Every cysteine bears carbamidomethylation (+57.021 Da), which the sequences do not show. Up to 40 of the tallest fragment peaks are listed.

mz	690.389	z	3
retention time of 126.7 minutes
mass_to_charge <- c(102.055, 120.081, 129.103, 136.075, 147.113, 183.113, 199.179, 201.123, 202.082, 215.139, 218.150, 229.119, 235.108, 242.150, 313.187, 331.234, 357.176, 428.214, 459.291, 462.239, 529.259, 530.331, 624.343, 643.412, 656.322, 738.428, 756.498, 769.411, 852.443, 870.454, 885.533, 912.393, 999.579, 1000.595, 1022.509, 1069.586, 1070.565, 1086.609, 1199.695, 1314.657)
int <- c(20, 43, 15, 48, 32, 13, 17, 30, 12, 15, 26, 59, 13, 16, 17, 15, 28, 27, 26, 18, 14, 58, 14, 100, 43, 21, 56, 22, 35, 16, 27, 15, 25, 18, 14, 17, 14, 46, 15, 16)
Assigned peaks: y1 +K (147.113), y2 +A (218.150), y3 +I (331.234), y4 +Q (459.291), y5 +A (530.331), y6 +L (643.412), y7 +I (756.498), y8 +E (885.533), y9 +N (999.579), y10 +S (1086.609), y11 +L (1199.695), b2 +ID (229.119), b7 (656.322), b8 +I (769.411), b9 +T (870.454), b11 +LS (1070.565), y1-H2O (129.103), y10-NH3 (1069.586), b9-H2O (852.443), a2 (201.123), int. SN (202.082), int. IT (215.139), int. QI (242.150), int. LAQ (313.187), int. NEI (357.176), imm E (102.055)
Call: IDIGAADITLSNEILAQIAK - 99%
Modifications: none
Molecular formula: C91H157N23O31
Monoisotopic mass: 2068.1416 Da
Matched intensity: 73%
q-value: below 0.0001
Observed mass: 2068.145 Da
Order taken from the database: I1-D2, I3-D7

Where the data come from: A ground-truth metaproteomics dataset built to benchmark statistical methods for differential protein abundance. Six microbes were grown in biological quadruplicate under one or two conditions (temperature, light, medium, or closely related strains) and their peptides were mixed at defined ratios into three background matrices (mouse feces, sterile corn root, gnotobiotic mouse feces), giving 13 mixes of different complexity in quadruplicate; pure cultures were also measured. Proteolysis: trypsin. Run on Orbitrap Exploris 480, fragmented with HCD.